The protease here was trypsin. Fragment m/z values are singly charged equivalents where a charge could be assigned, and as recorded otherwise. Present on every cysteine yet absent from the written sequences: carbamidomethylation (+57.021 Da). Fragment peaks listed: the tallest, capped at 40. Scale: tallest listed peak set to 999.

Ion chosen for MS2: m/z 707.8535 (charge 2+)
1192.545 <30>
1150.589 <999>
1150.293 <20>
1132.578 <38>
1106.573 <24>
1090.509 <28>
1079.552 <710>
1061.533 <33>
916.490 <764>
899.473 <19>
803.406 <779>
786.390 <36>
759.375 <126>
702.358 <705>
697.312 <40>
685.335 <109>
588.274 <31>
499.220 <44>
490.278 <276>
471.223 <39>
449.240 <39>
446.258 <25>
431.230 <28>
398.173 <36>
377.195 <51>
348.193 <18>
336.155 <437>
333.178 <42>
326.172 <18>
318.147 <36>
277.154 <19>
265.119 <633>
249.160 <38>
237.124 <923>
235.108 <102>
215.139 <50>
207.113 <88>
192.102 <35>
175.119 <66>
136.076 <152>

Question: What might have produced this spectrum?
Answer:
1. TYAYLTPDLW(+15.99)R, 90%

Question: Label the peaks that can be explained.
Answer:
136.08	imm. Y
175.12	y1
207.11	YA-CO internal
215.14	LT internal
235.11	YA internal
237.12	a2
249.16	YL-CO internal
265.12	b2
277.15	YL internal
318.15	b3-H2O
326.17	PDL internal
336.16	b3
348.19	AYL internal
377.20	y2
398.17	YAY internal
449.24	AYLT internal
471.22	a4
490.28	y3
499.22	b4
588.27	y4-NH3
685.34	y5-NH3
702.36	y5
803.41	y6
916.49	y7
1061.53	y8-H2O
1079.55	y8
1132.58	y9-H2O
1150.59	y9

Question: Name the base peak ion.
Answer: m/z 1150.589: y9, the last 9 residues (AYLTPDLWR), charge 1+.

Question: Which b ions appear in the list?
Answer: b2, b3 and b4.

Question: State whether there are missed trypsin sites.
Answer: No missed cleavages.